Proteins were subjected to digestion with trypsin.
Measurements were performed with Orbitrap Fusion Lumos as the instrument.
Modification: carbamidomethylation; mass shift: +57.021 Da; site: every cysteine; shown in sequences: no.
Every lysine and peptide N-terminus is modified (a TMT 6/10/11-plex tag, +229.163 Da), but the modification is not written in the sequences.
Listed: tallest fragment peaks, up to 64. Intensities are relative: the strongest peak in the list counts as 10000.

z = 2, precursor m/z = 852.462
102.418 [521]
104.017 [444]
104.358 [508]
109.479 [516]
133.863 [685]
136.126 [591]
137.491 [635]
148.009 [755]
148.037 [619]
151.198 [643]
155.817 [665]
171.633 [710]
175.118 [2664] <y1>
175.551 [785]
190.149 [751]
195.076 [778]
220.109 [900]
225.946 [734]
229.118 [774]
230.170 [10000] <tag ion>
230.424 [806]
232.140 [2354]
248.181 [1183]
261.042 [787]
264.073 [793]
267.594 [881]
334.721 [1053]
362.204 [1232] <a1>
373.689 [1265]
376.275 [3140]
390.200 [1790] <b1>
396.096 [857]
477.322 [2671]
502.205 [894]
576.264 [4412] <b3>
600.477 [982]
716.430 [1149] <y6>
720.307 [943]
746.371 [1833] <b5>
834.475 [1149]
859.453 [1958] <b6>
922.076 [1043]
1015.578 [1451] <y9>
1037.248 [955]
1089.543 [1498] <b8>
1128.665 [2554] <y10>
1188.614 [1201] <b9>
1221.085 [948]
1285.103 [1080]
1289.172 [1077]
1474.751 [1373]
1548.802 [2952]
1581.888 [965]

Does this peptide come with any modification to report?
No, none to report.

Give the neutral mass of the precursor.
The value is 1702.909 Da, the product of (m/z − 1.00728) and 2.

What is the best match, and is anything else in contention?
CADLGLETVIVER
Estimated probability: 0.99

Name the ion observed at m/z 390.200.
m/z 390.200 corresponds to b1, i.e. the first residue (C), charge 1+.

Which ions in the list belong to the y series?
y1, y6, y9 and y10.